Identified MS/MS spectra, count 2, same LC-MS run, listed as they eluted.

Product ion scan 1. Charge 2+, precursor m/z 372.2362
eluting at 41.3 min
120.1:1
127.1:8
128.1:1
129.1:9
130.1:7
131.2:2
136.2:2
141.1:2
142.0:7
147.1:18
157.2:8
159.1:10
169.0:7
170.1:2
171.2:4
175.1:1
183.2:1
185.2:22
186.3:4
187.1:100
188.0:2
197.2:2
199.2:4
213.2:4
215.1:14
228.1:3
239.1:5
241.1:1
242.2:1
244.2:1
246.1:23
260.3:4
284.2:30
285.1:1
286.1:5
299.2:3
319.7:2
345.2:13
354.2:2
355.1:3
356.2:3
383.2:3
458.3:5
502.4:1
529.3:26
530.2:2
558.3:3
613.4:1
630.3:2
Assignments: 129.1 = y1-H2O+, 147.1 = y1+, 187.1 = a2+, 215.1 = b2+, 228.1 = y2-H2O+, 246.1 = y2+, 286.1 = b3+, 345.2 = y3+, 458.3 = y4+, 529.3 = y5+, 530.2 = y5+ 13C
Rank 1: DVAIVVK [85%]
Calculated mass: 742.4589 Da | Bonds covered: 5 of 6 | Order taken from the database: D1-V2

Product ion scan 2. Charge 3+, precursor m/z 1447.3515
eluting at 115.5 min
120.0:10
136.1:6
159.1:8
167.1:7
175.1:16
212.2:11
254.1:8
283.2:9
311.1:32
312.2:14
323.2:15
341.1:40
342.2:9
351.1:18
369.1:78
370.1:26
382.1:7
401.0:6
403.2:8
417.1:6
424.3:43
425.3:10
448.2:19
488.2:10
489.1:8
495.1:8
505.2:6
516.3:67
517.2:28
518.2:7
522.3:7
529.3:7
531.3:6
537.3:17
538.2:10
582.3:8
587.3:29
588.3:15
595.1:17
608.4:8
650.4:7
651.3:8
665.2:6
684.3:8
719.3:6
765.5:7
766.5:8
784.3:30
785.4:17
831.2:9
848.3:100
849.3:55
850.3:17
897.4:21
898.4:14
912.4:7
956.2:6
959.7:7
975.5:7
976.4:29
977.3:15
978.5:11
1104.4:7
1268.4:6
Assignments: 120.0 = immonium F, 136.1 = immonium Y, 175.1 = y1+, 341.1 = a4+, 351.1 = b4-H2O+, 369.1 = b4+, 370.1 = b4+ 13C, 448.2 = y4+, 516.3 = b5+, 517.2 = b5+ 13C, 587.3 = b6+, 588.3 = b6+ 13C, 595.1 = y5+, 684.3 = b7+, 848.3 = y8+, 849.3 = y8+ 13C, 897.4 = b9+, 898.4 = b9+ 13C, 975.5 = y17++, 976.4 = y9+, 977.3 = y9+ 13C, 1104.4 = y10+
Rank 1: [Gln->pyro-Glu]-QASVFAPNVLILDQNM[Oxidation]TPSAFFPSSYFTYQQPGVM[Oxidation]SADR [90%]
Calculated mass: 4339.0242 Da | Bonds covered: 12 of 38 | Order taken from the database: Q1-V4, N8-V9, L10-F22, P23-Y29, P32-V34, S36-D38

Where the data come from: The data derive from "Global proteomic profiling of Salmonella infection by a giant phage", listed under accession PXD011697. Source species: Salmonella phage SPN3US. Conditions of this sample: material: cells; medium: M9CA medium with glucose. Enzyme used for proteolysis: trypsin. The experiment used Orbitrap Fusion Lumos as its mass spectrometer. Fragments were measured at unit resolution, so match them within 0.5 m/z.